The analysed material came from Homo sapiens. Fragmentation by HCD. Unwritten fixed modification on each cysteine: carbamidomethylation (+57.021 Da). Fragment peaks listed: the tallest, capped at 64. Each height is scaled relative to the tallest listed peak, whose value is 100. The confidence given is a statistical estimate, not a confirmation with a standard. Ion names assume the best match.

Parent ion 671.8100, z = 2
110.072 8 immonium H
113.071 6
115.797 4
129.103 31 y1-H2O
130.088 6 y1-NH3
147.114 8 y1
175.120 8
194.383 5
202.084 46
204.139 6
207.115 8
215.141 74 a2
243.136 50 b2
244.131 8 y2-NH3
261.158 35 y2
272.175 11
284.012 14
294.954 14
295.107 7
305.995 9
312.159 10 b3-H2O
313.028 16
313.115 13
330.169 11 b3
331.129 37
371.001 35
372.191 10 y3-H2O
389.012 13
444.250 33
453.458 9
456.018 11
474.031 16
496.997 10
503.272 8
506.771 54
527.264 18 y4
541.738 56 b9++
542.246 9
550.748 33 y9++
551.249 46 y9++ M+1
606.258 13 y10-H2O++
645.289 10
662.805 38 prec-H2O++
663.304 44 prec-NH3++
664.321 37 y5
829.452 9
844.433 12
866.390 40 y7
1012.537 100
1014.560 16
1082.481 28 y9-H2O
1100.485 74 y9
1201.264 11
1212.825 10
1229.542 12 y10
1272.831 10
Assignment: LQ[Deamidated]SFSDHHENK
Reliability: 99%
Molecular formula: C57H83N17O21
Theoretical neutral mass: 1341.5949 Da
Error: +7.8 ppm
Intensity explained: 54%
Cleavages seen: 8 of 10
Protein: Short transient receptor potential channel 4-associated protein (TRPC4AP, Q8TEL6)
Organism: Homo sapiens
Observed mass: 1341.605 Da